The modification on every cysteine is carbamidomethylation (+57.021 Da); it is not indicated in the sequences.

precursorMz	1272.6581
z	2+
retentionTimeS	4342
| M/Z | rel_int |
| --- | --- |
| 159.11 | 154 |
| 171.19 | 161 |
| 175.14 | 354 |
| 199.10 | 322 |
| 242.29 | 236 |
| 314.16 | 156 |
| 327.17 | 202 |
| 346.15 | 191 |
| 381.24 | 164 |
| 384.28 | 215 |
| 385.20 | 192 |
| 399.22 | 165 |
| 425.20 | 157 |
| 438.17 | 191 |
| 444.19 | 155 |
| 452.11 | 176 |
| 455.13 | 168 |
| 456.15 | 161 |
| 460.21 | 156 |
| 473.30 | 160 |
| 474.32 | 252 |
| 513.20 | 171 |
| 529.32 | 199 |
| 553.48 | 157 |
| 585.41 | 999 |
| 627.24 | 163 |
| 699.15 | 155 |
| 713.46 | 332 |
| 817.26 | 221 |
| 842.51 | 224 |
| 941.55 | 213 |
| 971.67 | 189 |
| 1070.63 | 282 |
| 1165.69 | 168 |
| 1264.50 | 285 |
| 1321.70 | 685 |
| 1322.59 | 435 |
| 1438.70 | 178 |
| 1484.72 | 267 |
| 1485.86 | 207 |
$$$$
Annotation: 175.14 y1 +R, 529.32 y4 +LLQ, 713.46 y6 +LA, 842.51 y7 +E, 941.55 y8 +V, 1070.63 y9 +E, 1321.70 y12 +GGH, 1484.72 y13 +Y, 199.10 b2 +VV, 384.28 b4 +AN, 399.22 y3-NH3, 171.19 a2, 242.29 a3, 1322.59 y12 13C, 1485.86 y13 13C
Likeliest peptide: VVANSEEIAFYGGHEVELALLQR
Estimated confidence: firm, 99%
Modifications: none | Backbone bonds with an ion: 10 of 22 | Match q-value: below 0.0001 | Protein: ATP-binding cassette sub-family D member 1 (ABCD1, P33897) | Residues: 286-308 | Species: Homo sapiens

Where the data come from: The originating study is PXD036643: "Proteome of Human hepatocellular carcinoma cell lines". The sample is from Homo sapiens. Experimental condition: run type: fraction series; strain: HCCLM3; material: cultured cells; health: hepatocellular carcinoma; medium: DMEM with 10% fetal bovine serum; extract: whole-cell lysate tryptic peptides, high-pH reversed-phase fractionated; fraction: 5. The peptides result from digestion with trypsin. Data were collected with HCD fragmentation on Q Exactive HF. Fragment masses are of low resolution, good to about 0.5 m/z.